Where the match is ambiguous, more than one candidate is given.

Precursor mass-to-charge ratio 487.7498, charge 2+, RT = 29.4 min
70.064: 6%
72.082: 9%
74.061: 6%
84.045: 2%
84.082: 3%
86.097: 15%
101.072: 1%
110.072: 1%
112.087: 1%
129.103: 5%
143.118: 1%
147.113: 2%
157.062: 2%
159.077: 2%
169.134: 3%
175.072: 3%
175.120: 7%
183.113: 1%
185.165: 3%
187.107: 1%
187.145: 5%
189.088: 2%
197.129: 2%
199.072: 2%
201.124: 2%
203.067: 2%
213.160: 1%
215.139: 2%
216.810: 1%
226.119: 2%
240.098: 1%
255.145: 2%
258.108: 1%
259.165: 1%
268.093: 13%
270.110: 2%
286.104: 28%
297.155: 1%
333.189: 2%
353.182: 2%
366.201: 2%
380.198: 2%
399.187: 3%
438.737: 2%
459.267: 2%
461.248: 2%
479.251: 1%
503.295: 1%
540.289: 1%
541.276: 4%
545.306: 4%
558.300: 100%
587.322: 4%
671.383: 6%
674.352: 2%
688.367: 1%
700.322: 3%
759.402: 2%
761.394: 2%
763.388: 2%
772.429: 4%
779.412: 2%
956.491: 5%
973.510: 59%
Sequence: DSTIPQASR [99%]
Modified residues: none
Chemical formula: C39H67N13O16
Calculated mass: 973.4829 Da
Precursor error: +2.2 ppm
Explained intensity: 57%
Cleavages seen: 6 of 8
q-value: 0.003
From protein: B-cell lymphoma 6 protein (BCL6, P41182)
Location: 437-445
Neutral mass: 973.485 Da
Residues whose order the peaks leave open: D1-S2, A7-S8
Annotation: 175.120: y1, 333.189: y3, 461.248: y4, 558.300: y5, 671.383: y6, 772.429: y7, 203.067: b2, 540.289: y5-H2O, 541.276: y5-NH3, 286.104: b3-H2O, 399.187: b4-H2O, 175.072: a2, 159.077: internal AS, 187.145: internal TI-CO, 189.088: internal ST, 197.129: internal TI-H2O, 215.139: internal TI, 226.119: internal PQ, 297.155: internal PQA, 70.064: Imm-P, 74.061: Imm-T, 84.045: Imm-Q-NH3, 86.097: Imm-L/I, 101.072: Imm-Q, 112.087: Imm-R-NH3

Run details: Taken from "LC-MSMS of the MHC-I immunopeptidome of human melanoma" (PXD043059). The specimen is from Homo sapiens. Sample conditions: extract: MHC class I immunoprecipitated peptides. Measurement was carried out with no protease digestion. The mass spectrometer used for acquisition was orbitrap.